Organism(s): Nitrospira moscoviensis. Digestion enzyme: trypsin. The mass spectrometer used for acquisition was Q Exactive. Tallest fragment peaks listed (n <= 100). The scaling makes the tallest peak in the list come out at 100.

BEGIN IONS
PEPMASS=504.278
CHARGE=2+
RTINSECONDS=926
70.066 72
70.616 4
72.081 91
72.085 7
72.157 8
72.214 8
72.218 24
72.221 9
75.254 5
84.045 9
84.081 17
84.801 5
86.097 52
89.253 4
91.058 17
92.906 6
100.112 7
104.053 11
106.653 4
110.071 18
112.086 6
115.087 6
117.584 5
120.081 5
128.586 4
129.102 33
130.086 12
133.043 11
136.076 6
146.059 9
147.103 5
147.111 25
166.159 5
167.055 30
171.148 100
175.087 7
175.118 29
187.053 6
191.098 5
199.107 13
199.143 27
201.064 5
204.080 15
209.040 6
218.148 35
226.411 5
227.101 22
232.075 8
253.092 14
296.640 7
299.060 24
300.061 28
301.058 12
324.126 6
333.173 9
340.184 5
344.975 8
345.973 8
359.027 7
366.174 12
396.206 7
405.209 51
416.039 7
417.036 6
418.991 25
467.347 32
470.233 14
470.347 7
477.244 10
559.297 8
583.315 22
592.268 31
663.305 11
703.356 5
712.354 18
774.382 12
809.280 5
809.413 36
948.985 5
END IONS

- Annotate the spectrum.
  y1 147.111, y2 218.148, y3 333.173, y4 470.233, y5 583.315, y6 712.354, y7 809.413, y7++ 405.209, b2 199.143, y1-H2O 129.102, y1-NH3 130.086, y7-H2O++ 396.206, a2 171.148, internal-PE-CO 199.107, internal-PE 227.101, internal-HD 253.092, internal-HDA 324.126, internal-PEL 340.184, internal-LHD 366.174, internal-PELH 477.244, internal-PELHD 592.268, internal-PELHDA 663.305, Imm-P 70.066, Imm-V 72.081, Imm-E-H2O 84.045, Imm-K-NH3 84.081, Imm-L/I 86.097, Imm-H 110.071

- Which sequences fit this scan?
  VVPELHDAK
Estimated confidence: 99%

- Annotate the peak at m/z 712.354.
  m/z 712.354 is assigned as y6, that is, the last 6 residues (ELHDAK), charge 1+.

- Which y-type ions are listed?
  y1, y2, y3, y4, y5, y6 and y7.

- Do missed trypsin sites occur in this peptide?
  None.

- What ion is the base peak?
  Peak m/z 171.148 -> a2: the first 2 residues (VV), charge 1+, minus CO.